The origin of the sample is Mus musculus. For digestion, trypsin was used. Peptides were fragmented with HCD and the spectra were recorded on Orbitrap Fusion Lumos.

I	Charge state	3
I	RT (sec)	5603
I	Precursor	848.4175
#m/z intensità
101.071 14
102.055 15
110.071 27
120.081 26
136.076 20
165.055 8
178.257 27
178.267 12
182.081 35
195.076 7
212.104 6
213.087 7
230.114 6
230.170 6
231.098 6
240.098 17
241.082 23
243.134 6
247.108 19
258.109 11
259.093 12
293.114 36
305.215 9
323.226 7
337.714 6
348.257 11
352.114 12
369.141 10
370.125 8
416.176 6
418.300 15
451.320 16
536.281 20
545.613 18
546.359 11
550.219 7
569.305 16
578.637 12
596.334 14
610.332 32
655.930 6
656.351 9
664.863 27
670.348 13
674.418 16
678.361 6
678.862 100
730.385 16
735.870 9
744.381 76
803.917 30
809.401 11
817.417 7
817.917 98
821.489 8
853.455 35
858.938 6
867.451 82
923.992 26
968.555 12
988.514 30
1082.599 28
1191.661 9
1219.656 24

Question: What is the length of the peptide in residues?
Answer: 17 residues.

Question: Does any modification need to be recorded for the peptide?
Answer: Yes: a TMTpro tag on the N-terminus.

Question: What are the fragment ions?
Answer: 182.081 y1 +Y, 418.300 b1 +(tmtpro)-L, 546.359 b2 +Q, 674.418 b3 +Q, 821.489 b4 +F, 968.555 b5 +F, 1082.599 b6 +N, 1219.656 b7 +H, 610.332 b7^2, 678.862 b8^2 +H, 744.381 b9^2 +M, 817.917 b10^2 +F, 867.451 b11^2 +V, 923.992 b12^2 +L, 988.514 b13^2 +E, 293.114 y2-H2O, 550.219 y4-H2O, 670.348 b8-NH3^2, 735.870 b9-NH3^2, 809.401 b10-NH3^2, 858.938 b11-NH3^2, 1191.661 a7, 230.114 EQ-CO internal, 231.098 EE-CO internal, 240.098 EQ-H2O internal, 241.082 EE-H2O internal, 243.134 LE internal, 258.109 EQ internal, 259.093 EE internal, 416.176 HMF internal, 101.071 imm. Q, 102.055 imm. E, 110.071 imm. H, 120.081 imm. F, 136.076 imm. Y, 305.215 cleaved tag

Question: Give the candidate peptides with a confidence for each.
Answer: (tmtpro)-LQQFFNHHMFVLEQEEY, 99%